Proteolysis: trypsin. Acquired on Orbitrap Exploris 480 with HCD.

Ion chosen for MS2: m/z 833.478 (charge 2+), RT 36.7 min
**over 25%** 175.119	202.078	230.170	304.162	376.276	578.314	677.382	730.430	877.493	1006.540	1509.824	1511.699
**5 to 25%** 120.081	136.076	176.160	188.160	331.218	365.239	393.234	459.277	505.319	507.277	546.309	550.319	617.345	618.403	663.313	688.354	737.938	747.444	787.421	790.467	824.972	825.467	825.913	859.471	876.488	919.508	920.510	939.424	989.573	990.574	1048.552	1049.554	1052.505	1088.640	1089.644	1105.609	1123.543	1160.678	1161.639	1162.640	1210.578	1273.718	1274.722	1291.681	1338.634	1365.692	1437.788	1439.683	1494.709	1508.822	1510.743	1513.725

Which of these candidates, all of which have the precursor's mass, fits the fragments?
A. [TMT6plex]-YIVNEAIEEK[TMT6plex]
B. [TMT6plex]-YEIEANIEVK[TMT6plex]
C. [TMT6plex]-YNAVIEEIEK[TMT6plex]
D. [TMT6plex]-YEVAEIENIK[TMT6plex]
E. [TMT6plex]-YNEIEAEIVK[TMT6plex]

Answer: C
b and y ions matched in the spectrum: 7 for A, 3 for B, 16 for C, 3 for D and 5 for E.

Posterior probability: 99%
Ion assignments:
136.076 Imm-Y
230.170 intact tag
365.239 a1+
376.276 y1+
393.234 b1+
505.319 y2+
507.277 b2+
550.319 a3+
578.314 b3+
618.403 y3+
677.382 b4+
747.444 y4+
790.467 b5+
824.972 precursor-NH3++
825.467 precursor-NH3++ M+1
876.488 y5+
919.508 b6+
989.573 y6+
1048.552 b7+
1088.640 y7+
1089.644 y7+ M+1
1161.639 b8+
1273.718 y9+